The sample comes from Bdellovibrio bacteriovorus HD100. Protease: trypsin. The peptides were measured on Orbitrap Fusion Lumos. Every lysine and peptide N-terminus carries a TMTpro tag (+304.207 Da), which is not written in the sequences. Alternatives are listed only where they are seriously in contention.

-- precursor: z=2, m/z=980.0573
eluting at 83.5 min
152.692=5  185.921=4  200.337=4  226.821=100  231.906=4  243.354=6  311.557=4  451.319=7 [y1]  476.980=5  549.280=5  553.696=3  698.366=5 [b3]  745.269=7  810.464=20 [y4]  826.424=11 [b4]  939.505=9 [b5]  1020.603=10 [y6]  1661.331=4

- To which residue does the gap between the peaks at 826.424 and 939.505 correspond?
  The gap amounts to 113.081; the matching residue is leucine or isoleucine (L/I) at residue mass 113.084.

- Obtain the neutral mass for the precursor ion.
  With 1.00728 as the proton mass, (m/z − 1.00728) × 2 = 1958.100 Da.

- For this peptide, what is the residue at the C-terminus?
  K, that is, lysine.

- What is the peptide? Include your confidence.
  YTEQLPLPFDK (99%)

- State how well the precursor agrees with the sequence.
  theoretical_mz=980.0578; error=-0.5 ppm.

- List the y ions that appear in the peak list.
  y1, y4 and y6.

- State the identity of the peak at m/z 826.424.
  The peak at m/z 826.424 is assigned to b4, which represents the first 4 residues (YTEQ), charge 1+.